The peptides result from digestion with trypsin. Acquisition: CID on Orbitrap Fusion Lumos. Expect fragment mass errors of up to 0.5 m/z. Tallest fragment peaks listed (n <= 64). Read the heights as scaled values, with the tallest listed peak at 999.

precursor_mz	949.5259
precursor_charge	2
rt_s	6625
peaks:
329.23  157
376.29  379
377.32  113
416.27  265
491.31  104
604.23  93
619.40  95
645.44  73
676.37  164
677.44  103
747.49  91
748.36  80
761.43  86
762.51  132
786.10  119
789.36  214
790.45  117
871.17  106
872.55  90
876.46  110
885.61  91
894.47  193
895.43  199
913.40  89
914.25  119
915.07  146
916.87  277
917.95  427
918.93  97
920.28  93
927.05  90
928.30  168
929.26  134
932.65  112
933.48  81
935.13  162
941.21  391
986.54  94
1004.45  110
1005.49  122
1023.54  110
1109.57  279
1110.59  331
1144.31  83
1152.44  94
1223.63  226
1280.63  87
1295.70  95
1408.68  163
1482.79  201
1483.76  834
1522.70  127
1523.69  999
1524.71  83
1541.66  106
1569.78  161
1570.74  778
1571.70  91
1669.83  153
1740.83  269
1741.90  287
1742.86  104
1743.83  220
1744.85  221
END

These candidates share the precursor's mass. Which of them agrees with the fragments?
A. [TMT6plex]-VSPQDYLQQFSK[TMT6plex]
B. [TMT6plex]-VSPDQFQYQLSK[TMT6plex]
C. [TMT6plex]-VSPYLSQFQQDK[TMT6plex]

C - [TMT6plex]-VSPYLSQFQQDK[TMT6plex]. b and y ion matches: 6 for A, 6 for B and 15 for C.

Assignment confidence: secure, 99%
Identified fragments: b1 at 329.23, y1 at 376.29, y1 iso1 at 377.32, b2 at 416.27, y2 at 491.31, y3 at 619.40, b4 at 676.37, y4 at 747.49, a5 at 761.43, b5 at 789.36, b5 iso1 at 790.45, b6 at 876.46, y5 at 894.47, b7-H2O at 986.54, b7 at 1004.45, y6-NH3 at 1005.49, y7 at 1109.57, y10 at 1482.79, b11 at 1522.70, y11 at 1569.78